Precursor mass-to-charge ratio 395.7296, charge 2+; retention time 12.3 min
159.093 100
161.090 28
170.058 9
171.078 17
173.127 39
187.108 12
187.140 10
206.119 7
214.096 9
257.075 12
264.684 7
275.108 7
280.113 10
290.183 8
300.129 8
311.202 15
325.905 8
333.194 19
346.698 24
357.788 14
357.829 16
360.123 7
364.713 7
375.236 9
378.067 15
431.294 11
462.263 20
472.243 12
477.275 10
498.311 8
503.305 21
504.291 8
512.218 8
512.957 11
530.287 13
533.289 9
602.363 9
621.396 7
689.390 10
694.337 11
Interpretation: TSVGLWK [99%]
Modified residues: none; Chemical formula: C37H59N9O10; Calculated mass: 789.4385 Da; Share of listed intensity explained: 35%; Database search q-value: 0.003; Observed mass: 789.445 Da; Order taken from the database: G4-L5, W6-K7
What each peak is:
159.093 100 immonium W
161.090 28 a_2
170.058 9 n/a
171.078 17 b_2-18
173.127 39 n/a
187.108 12 n/a
187.140 10 n/a
206.119 7 n/a
214.096 9 n/a
257.075 12 n/a
264.684 7 n/a
275.108 7 n/a
280.113 10 n/a
290.183 8 n/a
300.129 8 n/a
311.202 15 n/a
325.905 8 n/a
333.194 19 y_2
346.698 24 n/a
357.788 14 n/a
357.829 16 n/a
360.123 7 n/a
364.713 7 n/a
375.236 9 n/a
378.067 15 n/a
431.294 11 n/a
462.263 20 n/a
472.243 12 n/a
477.275 10 n/a
498.311 8 n/a
503.305 21 y_4
504.291 8 n/a
512.218 8 n/a
512.957 11 n/a
530.287 13 n/a
533.289 9 n/a
602.363 9 y_5
621.396 7 n/a
689.390 10 y_6
694.337 11 n/a

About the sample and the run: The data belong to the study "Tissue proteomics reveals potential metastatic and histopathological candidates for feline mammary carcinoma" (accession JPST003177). The sample: organism: Felis catus; health: feline mammary carcinoma. Proteolytic enzyme: trypsin.